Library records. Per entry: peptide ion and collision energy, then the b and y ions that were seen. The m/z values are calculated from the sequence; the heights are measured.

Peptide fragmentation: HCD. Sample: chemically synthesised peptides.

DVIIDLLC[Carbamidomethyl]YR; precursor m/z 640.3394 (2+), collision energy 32
175.119  8 (y1)
215.103  66 (b2)
328.187  42 (b3)
338.182  6 (y2)
441.271  3 (b4)
498.213  26 (y3)
556.298  8 (b5)
611.297  27 (y4)
669.382  1 (b6)
724.381  36 (y5)
839.408  100 (y6)
952.492  87 (y7)
1065.576  27 (y8)

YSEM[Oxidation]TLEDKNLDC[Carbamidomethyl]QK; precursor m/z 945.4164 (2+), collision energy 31
147.113  20 (y1)
251.103  25 (b2)
275.171  21 (y2)
380.145  23 (b3)
435.202  100 (y3)
527.181  15 (b4)
550.229  49 (y4)
628.228  6 (b5)
663.313  27 (y5)
682.330  12 (y11^2)
755.847  18 (y12^2)
777.356  50 (y6)
820.369  22 (y13^2)
863.885  23 (y14^2)
905.451  67 (y7)
985.382  9 (b8)
1020.478  59 (y8)
1149.521  76 (y9)
1262.604  49 (y10)
1340.604  10 (b11)
1363.652  36 (y11)
1455.631  13 (b12)

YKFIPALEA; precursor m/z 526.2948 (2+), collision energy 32
219.098  18 (y2)
292.166  30 (b2)
325.189  8 (b5^2)
332.182  14 (y3)
360.708  4 (b6^2)
417.250  61 (b7^2)
439.234  30 (b3)
500.271  51 (y5)
552.318  42 (b4)
649.371  3 (b5)
720.408  100 (b6)
833.492  39 (b7)
962.535  6 (b8)

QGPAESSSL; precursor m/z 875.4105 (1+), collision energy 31
186.087  13 (b2)
219.134  13 (y2)
283.140  23 (b3)
354.177  26 (b4)
483.220  36 (b5)
570.252  13 (b6)
690.330  100 (y7)
744.316  28 (b8)

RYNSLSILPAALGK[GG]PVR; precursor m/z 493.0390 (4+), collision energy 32
175.119  9 (y1)
186.124  3 (y3^2)
261.127  4 (b4^2)
274.187  1 (y2)
320.172  4 (b2)
335.703  1 (y5^2)
341.542  2 (y9^3)
361.185  7 (b6^2)
371.240  32 (y3)
392.245  3 (y6^2)
427.764  3 (y7^2)
434.215  14 (b3)
463.283  3 (y8^2)
474.269  1 (b8^2)
511.809  100 (y9^2)
521.247  84 (b4)
568.351  22 (y10^2)
613.378  8 (y4)
634.331  18 (b5)
670.399  59 (y5)
721.363  28 (b6)
783.484  29 (y6)
834.447  32 (b7)
848.481  2 (b15^2)
854.521  37 (y7)
925.558  27 (y8)
947.531  4 (b8)
1022.611  38 (y9)
1135.695  2 (y10)

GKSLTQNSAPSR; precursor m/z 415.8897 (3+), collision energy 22
175.119  3 (y1)
180.106  16 (y3^2)
186.124  9 (b2)
215.624  2 (y4^2)
262.151  3 (y2)
308.177  3 (b6^2)
316.162  2 (y6^2)
359.204  100 (y3)
365.198  3 (b7^2)
380.191  2 (y7^2)
386.240  4 (b4)
408.714  11 (b8^2)
430.241  31 (y4)
430.715  3 (y8^2)
444.233  2 (b9^2)
487.287  4 (b5)
517.273  18 (y5)
615.346  6 (b6)
631.316  19 (y6)
729.389  5 (b7)
816.421  4 (b8)
887.458  1 (b9)

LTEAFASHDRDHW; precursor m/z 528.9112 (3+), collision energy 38
205.097  52 (y1)
215.139  42 (b2)
342.156  38 (y2)
364.659  6 (y5^2)
415.219  3 (b4)
433.189  38 (y6^2)
457.183  6 (y3)
476.705  35 (y7^2)
512.223  32 (y8^2)
585.757  36 (y9^2)
613.284  42 (y4)
621.276  28 (y10^2)
685.797  15 (y11^2)
728.311  100 (y5)
736.321  17 (y12^2)
865.370  40 (y6)
952.402  52 (y7)
1023.439  40 (y8)
1170.508  13 (y9)
1241.545  9 (y10)

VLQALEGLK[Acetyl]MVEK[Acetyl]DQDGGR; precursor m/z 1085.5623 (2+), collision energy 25
175.119  3 (y1)
213.160  4 (b2)
232.140  2 (y2)
289.162  23 (y3)
341.218  25 (b3)
404.189  15 (y4)
412.255  30 (b4)
525.340  25 (b5)
532.247  20 (y5)
647.274  44 (y6)
654.382  30 (b6)
711.404  26 (b7)
758.875  3 (y13^2)
817.380  43 (y7)
823.396  3 (y14^2)
824.488  35 (b8)
879.938  6 (y15^2)
915.457  3 (y16^2)
946.422  79 (y8)
979.486  21 (y17^2)
994.593  48 (b9)
1045.491  61 (y9)
1125.634  25 (b10)
1176.531  100 (y10)
1224.702  29 (b11)
1346.637  84 (y11)
1353.745  9 (b12)
1459.721  20 (y12)
1516.742  84 (y13)
1523.850  8 (b13)
1645.785  46 (y14)
1758.869  13 (y15)
1829.906  11 (y16)